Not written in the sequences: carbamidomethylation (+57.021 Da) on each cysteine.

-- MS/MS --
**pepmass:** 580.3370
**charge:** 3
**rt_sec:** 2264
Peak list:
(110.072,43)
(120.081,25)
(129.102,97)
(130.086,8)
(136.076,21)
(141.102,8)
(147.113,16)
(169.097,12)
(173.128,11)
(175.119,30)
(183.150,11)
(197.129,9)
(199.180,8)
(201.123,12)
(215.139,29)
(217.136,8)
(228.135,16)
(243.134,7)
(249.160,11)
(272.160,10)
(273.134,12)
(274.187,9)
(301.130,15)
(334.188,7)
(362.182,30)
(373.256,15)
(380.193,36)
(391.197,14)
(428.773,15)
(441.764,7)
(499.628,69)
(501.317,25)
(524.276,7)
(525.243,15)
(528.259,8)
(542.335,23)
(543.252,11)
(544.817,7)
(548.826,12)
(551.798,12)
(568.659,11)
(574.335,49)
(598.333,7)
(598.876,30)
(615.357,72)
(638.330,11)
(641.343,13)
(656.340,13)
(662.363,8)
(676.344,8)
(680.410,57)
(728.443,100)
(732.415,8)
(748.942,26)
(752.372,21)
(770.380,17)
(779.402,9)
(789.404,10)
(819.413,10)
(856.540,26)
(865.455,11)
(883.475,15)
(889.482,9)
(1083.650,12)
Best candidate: ELHYINLKLNQVVR
Match confidence: 99%
Other possibilities: none in contention
PTMs: none
Elemental formula: C79H131N23O21
Calculated monoisotopic mass: 1737.9890 Da
Precursor error: +0.1 ppm
Share of listed intensity explained: 69%
Bond coverage: 12 of 13
Measured neutral mass: 1737.989 Da
Residues the ladder does not order: E1-L2
Fragment assignments:
| m/z | ion |
|---|---|
| 175.119 | y_1 |
| 274.187 | y_2 |
| 373.256 | y_3 |
| 501.317 | y_4 |
| 615.357 | y_5 |
| 728.443 | y_6 |
| 856.540 | y_7 |
| 428.773 | y_7^2 |
| 542.335 | y_9^2 |
| 598.876 | y_10^2 |
| 680.410 | y_11^2 |
| 748.942 | y_12^2 |
| 499.628 | y_12^3 |
| 243.134 | b_2 |
| 380.193 | b_3 |
| 543.252 | b_4 |
| 656.340 | b_5 |
| 770.380 | b_6 |
| 883.475 | b_7 |
| 598.333 | y_5-17 |
| 362.182 | b_3-18 |
| 525.243 | b_4-18 |
| 638.330 | b_5-18 |
| 752.372 | b_6-18 |
| 865.455 | b_7-18 |
| 215.139 | a_2 |
| 574.335 | precursor-18^3 |
| 228.135 | int(IN) |
| 273.134 | int(HY-28) |
| 301.130 | int(HY) |
| 391.197 | int(YIN) |
| 528.259 | int(HYIN) |
| 110.072 | imm. H |
| 136.076 | imm. Y |

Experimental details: Precursor fragmentation: HCD. Sample: chemically synthesised peptides.